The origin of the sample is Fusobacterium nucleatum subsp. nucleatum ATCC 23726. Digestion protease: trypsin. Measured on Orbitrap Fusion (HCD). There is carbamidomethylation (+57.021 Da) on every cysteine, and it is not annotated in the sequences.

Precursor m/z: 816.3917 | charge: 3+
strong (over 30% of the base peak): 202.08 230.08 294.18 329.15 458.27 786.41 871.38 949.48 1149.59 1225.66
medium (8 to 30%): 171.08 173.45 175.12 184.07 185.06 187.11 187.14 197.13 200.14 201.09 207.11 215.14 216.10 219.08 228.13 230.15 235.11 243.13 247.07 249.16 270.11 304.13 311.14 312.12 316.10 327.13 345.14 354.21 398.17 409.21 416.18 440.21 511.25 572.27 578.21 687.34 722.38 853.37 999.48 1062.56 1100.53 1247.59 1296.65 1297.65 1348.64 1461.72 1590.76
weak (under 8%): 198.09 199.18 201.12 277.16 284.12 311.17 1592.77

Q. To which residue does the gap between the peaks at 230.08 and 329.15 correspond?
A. It works out to 99.07, which fits valine (V) (residue mass 99.07).

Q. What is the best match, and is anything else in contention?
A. NDVAENTIELTFTKPSDYDFK
Assignment confidence: almost certain, 99%
Lower-ranked matches: nothing close

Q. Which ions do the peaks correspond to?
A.
TI-CO internal 187.14
TI-H2O internal 197.13
NT-H2O internal 198.09
AE internal 201.09
a_2 202.08
TI internal 215.14
NT internal 216.10
b_2 230.08
TK internal 230.15
IE internal 243.13
y_2-NH3 277.16
y_2 294.18
b_3-H2O 311.14
b_3-NH3 312.12
ENT-H2O internal 327.13
b_3 329.15
ENT internal 345.14
y_3 409.21
AENT internal 416.18
y_4 572.27
PSDYD internal 578.21
y_7-H2O 853.37
y_7 871.38
y_8 999.48
y_9 1100.53
y_10 1247.59
y_11 1348.64
y_12 1461.72
y_13 1590.76

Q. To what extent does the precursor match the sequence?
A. From the calculated m/z, 816.3919, an error of -0.3 ppm follows.

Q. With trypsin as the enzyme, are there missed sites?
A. No site was missed.

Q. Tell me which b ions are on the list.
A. b2 and b3.

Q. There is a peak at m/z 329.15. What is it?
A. The signal at m/z 329.15 corresponds to b_3, namely the first 3 residues (NDV), charge 1+.